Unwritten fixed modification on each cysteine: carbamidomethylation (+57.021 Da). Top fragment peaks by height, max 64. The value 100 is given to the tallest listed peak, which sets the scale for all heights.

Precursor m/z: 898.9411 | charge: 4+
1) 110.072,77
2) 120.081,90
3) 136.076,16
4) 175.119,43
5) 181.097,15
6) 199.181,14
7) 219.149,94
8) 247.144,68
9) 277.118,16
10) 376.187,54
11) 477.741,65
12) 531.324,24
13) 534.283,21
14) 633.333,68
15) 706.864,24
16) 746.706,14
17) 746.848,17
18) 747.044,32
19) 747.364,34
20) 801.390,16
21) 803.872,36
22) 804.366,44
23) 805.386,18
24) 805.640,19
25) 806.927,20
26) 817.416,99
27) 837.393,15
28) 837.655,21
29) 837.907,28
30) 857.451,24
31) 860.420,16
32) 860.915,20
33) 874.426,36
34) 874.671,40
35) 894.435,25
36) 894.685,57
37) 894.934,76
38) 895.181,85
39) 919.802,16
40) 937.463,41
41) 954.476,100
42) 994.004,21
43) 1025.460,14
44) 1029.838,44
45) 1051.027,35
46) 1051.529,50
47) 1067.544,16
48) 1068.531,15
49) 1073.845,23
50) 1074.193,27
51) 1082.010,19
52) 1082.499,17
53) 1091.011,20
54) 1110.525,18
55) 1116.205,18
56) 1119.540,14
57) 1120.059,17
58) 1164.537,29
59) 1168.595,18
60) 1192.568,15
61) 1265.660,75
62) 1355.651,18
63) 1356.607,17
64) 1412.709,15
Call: VFEMSQDKNLYHNLCTSLFPTIHGNDEVKR
Probability: 99%
Mods: only the fixed ones
Chemical formula: C157H242N44O49S2
Calculated monoisotopic mass: 3591.7239 Da
Error: +3.2 ppm
Intensity explained: 78%
Bond coverage: 17 of 29
From protein: DNA replication licensing factor MCM6 (MCM6, Q14566)
Observed mass: 3591.735 Da
Residues the ladder does not order: V1-F2, M4-L10, S17-L18, G24-D26, E27-K29
Explained peaks:
1) 110.072,77 "Imm-H"
2) 120.081,90 "Imm-F"
3) 136.076,16 "Imm-Y"
4) 175.119,43 "y1"
5) 181.097,15 "n/a"
6) 199.181,14 "n/a"
7) 219.149,94 "a2"
8) 247.144,68 "b2"
9) 277.118,16 "internal-FE"
10) 376.187,54 "b3"
11) 477.741,65 "y8++"
12) 531.324,24 "y4"
13) 534.283,21 "y9++"
14) 633.333,68 "y11++"
15) 706.864,24 "y12++"
16) 746.706,14 "y19+++"
17) 746.848,17 "b12++"
18) 747.044,32 "y19+++ 13C"
19) 747.364,34 "n/a"
20) 801.390,16 "n/a"
21) 803.872,36 "b13++"
22) 804.366,44 "b13++ 13C"
23) 805.386,18 "n/a"
24) 805.640,19 "n/a"
25) 806.927,20 "y14++"
26) 817.416,99 "y7"
27) 837.393,15 "n/a"
28) 837.655,21 "n/a"
29) 837.907,28 "n/a"
30) 857.451,24 "y15++"
31) 860.420,16 "b14++"
32) 860.915,20 "b14++ 13C"
33) 874.426,36 "n/a"
34) 874.671,40 "n/a"
35) 894.435,25 "prec-H2O++++"
36) 894.685,57 "prec-NH3++++"
37) 894.934,76 "prec-NH3++++ 13C"
38) 895.181,85 "prec-NH3++++ 13C2"
39) 919.802,16 "n/a"
40) 937.463,41 "y16++"
41) 954.476,100 "y8"
42) 994.004,21 "y17++"
43) 1025.460,14 "b17-H2O++"
44) 1029.838,44 "n/a"
45) 1051.027,35 "y18++"
46) 1051.529,50 "y18++ 13C"
47) 1067.544,16 "n/a"
48) 1068.531,15 "n/a"
49) 1073.845,23 "n/a"
50) 1074.193,27 "n/a"
51) 1082.010,19 "b18-H2O++"
52) 1082.499,17 "b18-NH3++"
53) 1091.011,20 "b18++"
54) 1110.525,18 "n/a"
55) 1116.205,18 "y28+++"
56) 1119.540,14 "n/a"
57) 1120.059,17 "n/a"
58) 1164.537,29 "b19++"
59) 1168.595,18 "y10"
60) 1192.568,15 "b10"
61) 1265.660,75 "y11"
62) 1355.651,18 "n/a"
63) 1356.607,17 "n/a"
64) 1412.709,15 "y12"

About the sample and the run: Sample from Homo sapiens. Recorded for this sample: extract: whole proteome; method: triplex SILAC (light/medium/heavy), basic reversed-phase fractionation, Q Exactive; silac mix: light DMSO, medium lenalidomide 1 uM, heavy lenalidomide 10 uM; fraction: 06. Enzyme used for proteolysis: trypsin. Peptide fragmentation: HCD.